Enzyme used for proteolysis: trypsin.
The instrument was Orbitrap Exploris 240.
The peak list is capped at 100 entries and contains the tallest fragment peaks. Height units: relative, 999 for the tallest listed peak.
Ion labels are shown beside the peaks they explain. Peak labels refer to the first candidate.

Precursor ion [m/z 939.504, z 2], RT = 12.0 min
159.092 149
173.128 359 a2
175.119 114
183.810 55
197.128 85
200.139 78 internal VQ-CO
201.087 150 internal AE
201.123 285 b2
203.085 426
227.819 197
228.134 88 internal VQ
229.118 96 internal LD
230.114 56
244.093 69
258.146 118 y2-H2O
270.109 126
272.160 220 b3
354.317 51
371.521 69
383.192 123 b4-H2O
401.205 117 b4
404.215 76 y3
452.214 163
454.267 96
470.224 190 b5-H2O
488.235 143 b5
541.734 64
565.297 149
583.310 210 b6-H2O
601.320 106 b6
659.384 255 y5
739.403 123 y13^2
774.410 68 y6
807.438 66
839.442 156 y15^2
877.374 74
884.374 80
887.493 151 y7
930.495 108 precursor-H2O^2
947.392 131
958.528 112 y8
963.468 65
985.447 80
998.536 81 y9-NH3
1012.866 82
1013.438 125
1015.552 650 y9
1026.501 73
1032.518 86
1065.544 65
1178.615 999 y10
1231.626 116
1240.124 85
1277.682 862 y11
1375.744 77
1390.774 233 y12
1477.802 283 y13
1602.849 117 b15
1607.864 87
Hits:
1. SIAESIVYGALDRVQEK [99%]
PTMs: none
Monoisotopic mass: 1876.9894 Da
Matched intensity: 67%
Observed mass: 1876.993 Da
Order taken from the database: S1-I2, R13-V14, E16-K17